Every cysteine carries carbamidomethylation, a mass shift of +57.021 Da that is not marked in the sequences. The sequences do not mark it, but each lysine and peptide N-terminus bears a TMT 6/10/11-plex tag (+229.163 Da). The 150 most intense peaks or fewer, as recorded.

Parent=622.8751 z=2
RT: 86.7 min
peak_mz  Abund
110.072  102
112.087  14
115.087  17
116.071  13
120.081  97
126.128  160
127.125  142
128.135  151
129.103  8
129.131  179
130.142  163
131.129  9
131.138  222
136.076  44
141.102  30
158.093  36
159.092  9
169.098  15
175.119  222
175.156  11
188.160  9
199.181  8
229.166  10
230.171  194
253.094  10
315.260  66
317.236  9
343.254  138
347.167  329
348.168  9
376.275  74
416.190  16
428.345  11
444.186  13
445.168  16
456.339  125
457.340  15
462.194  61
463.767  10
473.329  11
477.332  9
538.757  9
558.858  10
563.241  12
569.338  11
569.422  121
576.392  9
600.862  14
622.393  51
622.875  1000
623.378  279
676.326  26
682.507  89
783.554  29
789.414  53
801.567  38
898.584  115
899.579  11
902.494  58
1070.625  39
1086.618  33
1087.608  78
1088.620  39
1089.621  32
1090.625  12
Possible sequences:
* LLLLTN[Deamidated]GDR	99%
PTMs: deamidation on N6
Chemical formula: C52[13C]4H98N13[15N]O17
Calculated mass: 1243.7339 Da
Precursor mass error: +1.4 ppm
Bonds covered: 7 of 8
Source protein: N-acylneuraminate-9-phosphatase (Nanp, Q9CPT3)
Species: Mus musculus
Observed mass: 1243.736 Da
Residues the ladder does not order: G7-D8
Labelled peaks: 622.875 [precursor^2] | 347.167 [y_3] | 623.378 [precursor^2 13C] | 131.138 [reporter ion] | 175.119 [y_1] | 230.171 [intact tag] | 129.131 [reporter ion] | 130.142 [reporter ion] | 126.128 [reporter ion] | 128.135 [reporter ion] | 127.125 [reporter ion] | 343.254 [b_1] | 456.339 [b_2] | 569.422 [b_3] | 898.584 [b_6] | 682.507 [b_4] | 315.260 [a_1] | 462.194 [y_4] | 902.494 [y_8] | 789.414 [y_7] | 1070.625 [b_8] | 158.093 [y_1-NH3] | 783.554 [b_5] | 676.326 [y_6] | 445.168 [y_4-NH3] | 457.340 [b_2 13C] | 112.087 [immonium R-NH3] | 444.186 [y_4-H2O] | 563.241 [y_5] | 428.345 [a_2] | 348.168 [y_3 13C]

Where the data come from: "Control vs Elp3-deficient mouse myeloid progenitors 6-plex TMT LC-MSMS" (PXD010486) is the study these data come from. The sample comes from Mus musculus. Experimental condition: material: bone marrow myeloid progenitor cells (Lineage- Sca1- Kit+); genotypes mixed: control (Elp3 floxed) and Elp3-deficient (Elp3 floxed vav-iCre), 3 each. Digestion was done with trypsin. Which instrument? Q Exactive.